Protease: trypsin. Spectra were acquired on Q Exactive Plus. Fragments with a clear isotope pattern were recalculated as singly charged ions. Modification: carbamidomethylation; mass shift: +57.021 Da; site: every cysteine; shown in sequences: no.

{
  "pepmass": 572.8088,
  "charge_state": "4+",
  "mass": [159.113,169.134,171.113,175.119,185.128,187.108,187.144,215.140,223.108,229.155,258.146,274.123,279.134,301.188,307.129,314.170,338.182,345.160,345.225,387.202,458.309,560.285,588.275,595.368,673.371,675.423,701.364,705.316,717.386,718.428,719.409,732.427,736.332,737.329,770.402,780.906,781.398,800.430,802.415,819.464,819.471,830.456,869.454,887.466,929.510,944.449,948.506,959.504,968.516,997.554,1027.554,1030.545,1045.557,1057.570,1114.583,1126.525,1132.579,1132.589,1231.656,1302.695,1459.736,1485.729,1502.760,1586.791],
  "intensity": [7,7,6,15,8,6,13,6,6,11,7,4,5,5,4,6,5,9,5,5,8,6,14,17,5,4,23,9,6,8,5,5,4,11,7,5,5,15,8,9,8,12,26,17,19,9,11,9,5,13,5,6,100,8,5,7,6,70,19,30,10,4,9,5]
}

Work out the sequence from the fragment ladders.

Charge 4+ and m/z 572.8088 put the neutral mass of the precursor at 2287.206 Da.

y ladder from the C-terminus, baseline water + proton = 19.018:
y1 175.119: +156.101 = R
y3 345.225: +170.106 = tentatively A + V, or G + L/I, order unknown
y4 458.309: +113.084 = L/I
y5 595.368: +137.059 = H
y6 732.427: +137.059 = H
y7 819.464: +87.037 = S
y8 948.506: +129.042 = E
y9 1045.557: +97.051 = P
y10 1132.589: +87.032 = S
y11 1231.656: +99.067 = V
y12 1302.695: +71.039 = A
Gap between the last y ion and the whole peptide (MH+): 985.52 = a gap (residues unknown)

b ladder from the N-terminus, baseline proton = 1.007:
b 588.275: +587.268 = a gap (residues unknown)
b 701.364: +113.089 = L/I
b 800.430: +99.066 = V
b 887.466: +87.036 = S
b 1057.570: +170.104 = tentatively A + V, or G + L/I, order unknown

Across the two ladders, b 887.466 to the complement of y 1302.695: 99.06 = V

Sequence with mass gaps: <gap 587.268>LVSVAVSPESHHL<gap 170.106>R. I and L are not distinguished.

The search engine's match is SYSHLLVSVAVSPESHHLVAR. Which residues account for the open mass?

Gap 587.268 -> SYSHL (587.270)
Gap 170.106 -> VA (170.106)
The whole peptide comes to 2287.207 Da, against 2287.206 measured.

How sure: very strong
Fragment ions: y9 = 1045.557 | y10 = 1132.589 | y12 = 1302.695 | b8-H2O = 869.454 | b6 = 701.364 | y11 = 1231.656 | y5 = 595.368 | b8 = 887.466 | y1 = 175.119 | b7 = 800.430 | b5 = 588.275 | y8 = 948.506 | y7 = 819.464 | y4 = 458.309 | b10 = 1057.570 | int SVA = 258.146 | int VS-CO = 159.113 | int VA = 171.113 | int VS = 187.108 | a2 = 223.108 | a5 = 560.285 | y10-H2O = 1114.583 | a6 = 673.371 | y9-H2O = 1027.554 | y6 = 732.427 | b9-H2O = 968.516 | int SHL = 338.182 | y3 = 345.225